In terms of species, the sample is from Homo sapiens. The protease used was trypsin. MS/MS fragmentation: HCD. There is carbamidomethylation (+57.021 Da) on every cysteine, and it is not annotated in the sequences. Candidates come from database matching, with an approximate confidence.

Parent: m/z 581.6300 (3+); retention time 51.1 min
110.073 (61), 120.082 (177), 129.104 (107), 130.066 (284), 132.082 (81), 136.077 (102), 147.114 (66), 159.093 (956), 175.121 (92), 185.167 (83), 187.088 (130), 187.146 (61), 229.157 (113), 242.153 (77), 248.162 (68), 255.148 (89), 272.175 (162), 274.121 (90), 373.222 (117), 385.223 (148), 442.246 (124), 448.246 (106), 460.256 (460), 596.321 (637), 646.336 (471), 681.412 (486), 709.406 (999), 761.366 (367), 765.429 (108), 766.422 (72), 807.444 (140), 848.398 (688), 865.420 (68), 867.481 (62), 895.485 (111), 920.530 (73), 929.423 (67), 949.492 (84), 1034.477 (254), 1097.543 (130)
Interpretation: RLDGPGIWSDWSTPR
Confidence in the match: 99%
Not ruled out: none found
Modifications: none
Molecular formula: C78H115N23O23
Monoisotopic mass: 1741.8536 Da
Precursor mass error: +8.3 ppm
Explained intensity: 76%
Backbone bonds with an ion: 11 of 14
Stretches of unproven order: R1-D3, P5-G6
Ion assignments:
b7	709.406
immonium W	159.093
y7	848.398
b6	596.321
a7	681.412
y5	646.336
y4	460.256
y6	761.366
y8	1034.477
y2	272.175
b3	385.223
b10	1097.543
b4	442.246
y3	373.222
b8	895.485
b8 2+	448.246
y1	175.121
internal-WS	274.121
y2-NH3	255.148